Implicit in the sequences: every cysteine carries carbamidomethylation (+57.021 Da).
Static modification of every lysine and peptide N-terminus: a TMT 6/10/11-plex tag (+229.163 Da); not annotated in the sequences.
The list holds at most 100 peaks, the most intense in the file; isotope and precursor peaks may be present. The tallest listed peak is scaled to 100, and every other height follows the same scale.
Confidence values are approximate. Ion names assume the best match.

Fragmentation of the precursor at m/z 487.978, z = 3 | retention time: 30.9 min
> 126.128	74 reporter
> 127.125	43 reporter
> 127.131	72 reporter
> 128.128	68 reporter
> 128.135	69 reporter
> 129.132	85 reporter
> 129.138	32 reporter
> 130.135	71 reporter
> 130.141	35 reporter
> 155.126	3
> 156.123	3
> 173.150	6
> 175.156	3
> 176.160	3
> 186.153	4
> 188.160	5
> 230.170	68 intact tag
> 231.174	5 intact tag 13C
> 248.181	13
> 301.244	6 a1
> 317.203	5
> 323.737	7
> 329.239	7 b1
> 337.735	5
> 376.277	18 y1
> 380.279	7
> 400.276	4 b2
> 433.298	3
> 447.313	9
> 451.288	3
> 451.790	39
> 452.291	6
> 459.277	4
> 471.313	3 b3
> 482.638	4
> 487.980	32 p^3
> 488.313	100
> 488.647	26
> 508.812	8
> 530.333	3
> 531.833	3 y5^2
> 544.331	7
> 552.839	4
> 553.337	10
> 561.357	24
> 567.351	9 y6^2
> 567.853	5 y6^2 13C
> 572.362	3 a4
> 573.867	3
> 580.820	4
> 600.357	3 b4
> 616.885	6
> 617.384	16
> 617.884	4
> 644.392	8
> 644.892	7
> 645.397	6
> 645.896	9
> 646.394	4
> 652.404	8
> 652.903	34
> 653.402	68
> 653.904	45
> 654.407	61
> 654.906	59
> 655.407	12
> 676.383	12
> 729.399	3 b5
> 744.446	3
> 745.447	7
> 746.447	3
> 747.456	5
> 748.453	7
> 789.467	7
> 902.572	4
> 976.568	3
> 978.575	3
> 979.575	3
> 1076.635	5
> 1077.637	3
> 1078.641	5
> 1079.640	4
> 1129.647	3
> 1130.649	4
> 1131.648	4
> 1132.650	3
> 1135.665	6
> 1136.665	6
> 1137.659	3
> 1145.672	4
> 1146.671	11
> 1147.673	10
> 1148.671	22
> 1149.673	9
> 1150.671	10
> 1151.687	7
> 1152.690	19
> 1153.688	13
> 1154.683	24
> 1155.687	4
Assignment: VAAEEKK
Posterior probability: 90%
Mods: only the fixed ones | Elemental formula: C57[13C]12H119N12[15N]3O18 | Monoisotopic mass: 1460.9171 Da | Matched intensity: 44% | Cleavages seen: 6 of 6 | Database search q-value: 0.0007 | Source protein: ATP synthase F(0) complex subunit e, mitochondrial (Atp5me, G3HED9) | Location: 43-49 | Organism: Cricetulus griseus | Precursor neutral mass: 1460.912 Da
Probable second peptide in the scan: SKIDNAK (3+), giving y2 447.313, y3 561.357, y4 676.383, y5 789.467, b4 902.572

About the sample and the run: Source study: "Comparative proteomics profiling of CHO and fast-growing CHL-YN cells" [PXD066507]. Biological source: Cricetulus griseus. The study compares the proteomes of antibody-producing Chinese hamster lung (CHL-YN) cells, antibody-producing CHO-K1 cells and Chinese hamster lung tissue. The aim is to find which features of the fast-growing CHL-YN host come from the tissue and which are unique to the cell line. Biological triplicates of each group were TMT10plex-labelled, pooled and fractionated into 24 fractions, so each run holds all groups. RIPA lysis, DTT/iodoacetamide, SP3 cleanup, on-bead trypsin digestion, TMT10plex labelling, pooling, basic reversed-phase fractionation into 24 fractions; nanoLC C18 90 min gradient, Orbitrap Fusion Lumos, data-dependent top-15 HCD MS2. Conditions of this sample: tmt channels: CHO-K1-IgG cells, CHL-YN-IgG cells, lung tissue (triplicates); fraction: 12. The proteins underwent trypsin digestion. Mass spectrometer Orbitrap Fusion Lumos, fragmentation HCD.